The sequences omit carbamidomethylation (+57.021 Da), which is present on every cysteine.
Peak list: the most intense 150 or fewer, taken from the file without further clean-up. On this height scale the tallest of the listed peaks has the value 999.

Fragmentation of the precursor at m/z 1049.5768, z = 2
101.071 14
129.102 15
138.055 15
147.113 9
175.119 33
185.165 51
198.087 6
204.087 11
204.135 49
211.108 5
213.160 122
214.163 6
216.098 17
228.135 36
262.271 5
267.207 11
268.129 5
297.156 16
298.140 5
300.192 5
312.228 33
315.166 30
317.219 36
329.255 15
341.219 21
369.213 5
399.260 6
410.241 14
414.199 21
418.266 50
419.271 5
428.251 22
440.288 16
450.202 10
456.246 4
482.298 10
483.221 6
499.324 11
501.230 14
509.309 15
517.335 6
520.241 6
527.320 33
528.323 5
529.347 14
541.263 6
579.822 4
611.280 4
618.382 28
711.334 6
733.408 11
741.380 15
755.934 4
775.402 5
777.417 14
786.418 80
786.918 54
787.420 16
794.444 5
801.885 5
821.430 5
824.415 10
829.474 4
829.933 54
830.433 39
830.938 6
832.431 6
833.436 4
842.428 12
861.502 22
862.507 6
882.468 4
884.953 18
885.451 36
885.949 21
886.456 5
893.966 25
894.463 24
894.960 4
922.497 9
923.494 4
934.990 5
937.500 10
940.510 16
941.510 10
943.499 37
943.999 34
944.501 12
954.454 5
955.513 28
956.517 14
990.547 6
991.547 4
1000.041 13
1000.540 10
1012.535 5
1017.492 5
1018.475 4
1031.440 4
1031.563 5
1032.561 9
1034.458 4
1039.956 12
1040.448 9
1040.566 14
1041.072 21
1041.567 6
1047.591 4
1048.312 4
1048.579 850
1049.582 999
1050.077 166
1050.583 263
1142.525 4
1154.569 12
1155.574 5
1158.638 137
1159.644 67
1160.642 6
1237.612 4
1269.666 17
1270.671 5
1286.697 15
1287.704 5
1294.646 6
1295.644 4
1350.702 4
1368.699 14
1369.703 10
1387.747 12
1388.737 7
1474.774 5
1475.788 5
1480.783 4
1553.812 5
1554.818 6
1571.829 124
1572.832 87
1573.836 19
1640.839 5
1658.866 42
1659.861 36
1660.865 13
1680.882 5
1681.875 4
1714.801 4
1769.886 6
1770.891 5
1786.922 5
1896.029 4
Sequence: VLVQSPSTQPAEKDTVTIGK (confidence 99%)
Elemental formula: C91H156N24O32 | Theoretical neutral mass: 2097.1317 Da | Error: +3.5 ppm | Backbone bonds with an ion: 18 of 19 | From protein: Matrix-remodeling-associated protein 5 (MXRA5, Q9NR99) | Measured neutral mass: 2097.139 Da | Order taken from the database: P10-A11
Marked peaks:
101.07: immonium Q
129.10: y1-H2O
147.11: y1
185.17: a2
198.09: internal QS-H2O
204.14: y2
213.16: b2
214.16: b2 M+1
216.10: internal QS
228.14: internal VQ
297.16: internal QPA
298.14: internal PAE
300.19: y3-NH3
312.23: b3
315.17: internal VQS
317.22: y3
341.22: internal LVQ
414.20: internal PSTQ
418.27: y4
419.27: y4 M+1
428.25: internal LVQS
440.29: b4
499.32: y5-H2O
509.31: b5-H2O
517.34: y5
527.32: b5
528.32: b5 M+1
541.26: internal PAEKD
579.82: y11++
618.38: y6
733.41: y7
777.42: y15-H2O++
786.42: y15++
786.92: y15++ M+1
787.42: y15++ M+2
794.44: b8-H2O
829.93: y16++
830.43: y16++ M+1
830.94: y16++ M+2
832.43: b16-NH3++
861.50: y8
862.51: y8 M+1
882.47: b17-H2O++
884.95: y17-H2O++
885.45: y17-NH3++
885.95: y17-NH3++ M+1
886.46: y17-NH3++ M+2
893.97: y17++
894.46: y17++ M+1
894.96: y17++ M+2
922.50: b9-H2O
923.49: b9-H2O M+1
934.99: y18-NH3++
940.51: b9
941.51: b9 M+1
943.50: y18++
944.00: y18++ M+1
944.50: y18++ M+2
990.55: y9
991.55: y9 M+1
1000.04: y19++
1000.54: y19++ M+1
1040.57: prec-H2O++
1041.07: prec-H2O++ M+1
1041.57: prec-H2O++ M+2
1158.64: y11
1159.64: y11 M+1
1160.64: y11 M+2
1269.67: y12-NH3
1270.67: y12-NH3 M+1
1286.70: y12
1287.70: y12 M+1
1387.75: y13
1474.77: y14
1475.79: y14 M+1
1553.81: y15-H2O
1554.82: y15-H2O M+1
1571.83: y15
1572.83: y15 M+1
1573.84: y15 M+2
1640.84: y16-H2O
1658.87: y16
1659.86: y16 M+1
1660.87: y16 M+2
1680.88: b16
1681.88: b16 M+1
1769.89: y17-NH3
1770.89: y17-NH3 M+1
1786.92: y17

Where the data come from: This one is from Homo sapiens. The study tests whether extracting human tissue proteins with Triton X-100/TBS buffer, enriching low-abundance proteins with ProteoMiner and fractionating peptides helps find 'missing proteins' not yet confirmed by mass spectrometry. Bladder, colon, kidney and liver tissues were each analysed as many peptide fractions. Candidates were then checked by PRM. Conditions of this sample: material: bladder tissue; method: LC-MS/MS, Q Exactive HF. The digesting enzyme was trypsin. Fragmentation | HCD.